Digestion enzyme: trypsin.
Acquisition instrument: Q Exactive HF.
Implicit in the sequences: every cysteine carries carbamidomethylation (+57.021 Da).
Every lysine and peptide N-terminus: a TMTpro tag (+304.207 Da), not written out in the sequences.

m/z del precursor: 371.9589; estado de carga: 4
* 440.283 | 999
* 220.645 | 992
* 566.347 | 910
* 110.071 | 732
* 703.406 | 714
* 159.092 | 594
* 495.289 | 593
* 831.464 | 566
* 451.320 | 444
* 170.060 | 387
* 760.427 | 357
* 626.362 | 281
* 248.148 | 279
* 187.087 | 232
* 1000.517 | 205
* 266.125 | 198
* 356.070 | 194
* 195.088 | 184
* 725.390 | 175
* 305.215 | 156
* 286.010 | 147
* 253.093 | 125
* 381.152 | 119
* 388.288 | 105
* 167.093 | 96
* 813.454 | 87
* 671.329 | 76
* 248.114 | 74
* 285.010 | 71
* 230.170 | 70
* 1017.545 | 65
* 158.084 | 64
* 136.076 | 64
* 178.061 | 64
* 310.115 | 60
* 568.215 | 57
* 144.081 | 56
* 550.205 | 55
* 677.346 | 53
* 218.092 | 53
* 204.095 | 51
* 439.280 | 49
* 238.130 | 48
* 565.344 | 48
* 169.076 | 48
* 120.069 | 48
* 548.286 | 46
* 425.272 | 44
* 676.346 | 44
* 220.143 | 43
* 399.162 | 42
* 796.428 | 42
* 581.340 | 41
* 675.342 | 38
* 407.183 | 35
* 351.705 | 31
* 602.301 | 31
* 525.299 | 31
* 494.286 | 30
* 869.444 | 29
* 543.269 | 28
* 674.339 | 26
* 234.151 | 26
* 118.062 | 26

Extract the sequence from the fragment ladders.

Precursor neutral mass is 1483.806 Da (m/z 371.9589, charge state 4+).

y-ion ladder, read starting at the C-terminus, from H2O plus a proton (19.018):
y1 451.320: +432.302 = K(+304.21)
y2 566.347: +115.027 = D
y3 703.406: +137.059 = H
y4 760.427: +57.021 = G
y5 831.464: +71.037 = A
y6 1017.545: +186.081 = W
Remainder from the last y ion to MH+: 467.27 = Y with the terminal +304.21

The matched peptide is YWAGHDK, calculated mass 1483.807 Da.

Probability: 0.99
Explained peaks:
mz,ion
451.320,y1
566.347,y2
703.406,y3
760.427,y4
831.464,y5
1017.545,y6
725.390,b3
813.454,y5-H2O
1000.517,y6-NH3
440.283,a1
626.362,a2
167.093,internal-GH-CO
195.088,internal-GH
253.093,internal-HD
266.125,internal-AGH
310.115,internal-GHD
381.152,internal-AGHD
110.071,imm. H
136.076,imm. Y
159.092,imm. W
305.215,cleaved tag